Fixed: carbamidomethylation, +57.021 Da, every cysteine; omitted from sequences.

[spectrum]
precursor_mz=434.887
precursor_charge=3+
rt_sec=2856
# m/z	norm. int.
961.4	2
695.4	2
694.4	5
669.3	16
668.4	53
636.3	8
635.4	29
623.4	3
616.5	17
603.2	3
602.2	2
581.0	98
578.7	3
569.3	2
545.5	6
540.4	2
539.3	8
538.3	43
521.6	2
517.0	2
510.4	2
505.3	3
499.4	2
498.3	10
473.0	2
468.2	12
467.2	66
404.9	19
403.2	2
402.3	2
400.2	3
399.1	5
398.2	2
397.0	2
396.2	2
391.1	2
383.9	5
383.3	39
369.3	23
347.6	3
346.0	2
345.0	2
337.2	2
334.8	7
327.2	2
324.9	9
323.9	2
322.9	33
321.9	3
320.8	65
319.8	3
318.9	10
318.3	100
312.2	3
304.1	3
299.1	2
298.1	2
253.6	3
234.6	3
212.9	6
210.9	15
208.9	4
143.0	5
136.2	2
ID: AAAKYYPAYRE (0.99)
Modifications: none
Calculated monoisotopic mass: 1301.6404 Da
Species: Schizosaccharomyces pombe
Order taken from the database: R10-E11
Fragment matches:
Imm-Y: 136.2
b2: 143.0
y2: 304.1
y5(2+): 318.3
b6(2+): 334.8
b7(2+): 383.3
y3: 467.2
y3 13C: 468.2
b5: 505.3
y4: 538.3
y4 13C: 539.3
y8(2+): 545.5
y9(2+): 581.0
y10(2+): 616.5
y5: 635.4
y5 13C: 636.3
b6: 668.4
b6 13C: 669.3
y7: 961.4

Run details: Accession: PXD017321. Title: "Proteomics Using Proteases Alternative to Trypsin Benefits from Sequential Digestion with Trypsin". The biological source of the sample is Schizosaccharomyces pombe OY26. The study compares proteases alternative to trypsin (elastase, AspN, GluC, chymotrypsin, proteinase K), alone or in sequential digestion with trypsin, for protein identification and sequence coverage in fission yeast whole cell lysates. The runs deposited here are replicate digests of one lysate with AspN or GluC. Proteins were cut into peptides with Glu-C. Spectra were acquired by CID fragmentation; the instrument was LTQ Orbitrap Elite. Low-resolution MS/MS; allow 0.5 m/z on fragment masses.